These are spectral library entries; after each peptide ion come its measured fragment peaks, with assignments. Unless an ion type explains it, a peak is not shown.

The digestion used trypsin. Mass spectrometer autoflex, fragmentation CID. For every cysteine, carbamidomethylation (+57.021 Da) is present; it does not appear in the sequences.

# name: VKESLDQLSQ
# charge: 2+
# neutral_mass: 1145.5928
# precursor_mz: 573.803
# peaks
217.081, 108 = y2-17 / 234.112, 314 = y2 / 244.092, 86 = int(DQ) / 444.247, 154 = b4 / 492.259, 88 = b9-17(2+) / 557.334, 189 = b5 / 564.792, 247 = parent-18(2+) / 590.271, 151 = y5 / 672.354, 265 = b6 / 686.326, 71 = y6-17 /
773.380, 130 = y7-17 / 782.404, 241 = b7-18 / 800.423, 775 = b7 / 885.507, 175 = a8 / 895.478, 131 = b8-18 / 901.436, 156 = y8-18 / 902.420, 88 = y8-17 / 913.496, 703 = b8 / 982.516, 226 = b9-18 / 983.499, 177 = b9-17 /
1000.532, 1000 = b9 / 1047.544, 62 = y9
Confidence: high

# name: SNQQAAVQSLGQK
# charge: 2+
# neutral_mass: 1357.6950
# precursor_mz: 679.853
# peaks
458.197, 893 = b4 / 529.241, 305 = b5 / 532.304, 336 = y5 / 627.829, 475 = y12-17(2+) / 660.369, 843 = y6 / 699.345, 394 = b7 / 759.431, 683 = y7 / 830.474, 1000 = y8 / 901.521, 515 = y9 / 1012.525, 318 = y10-17 /
1029.557, 491 = y10
Confidence: high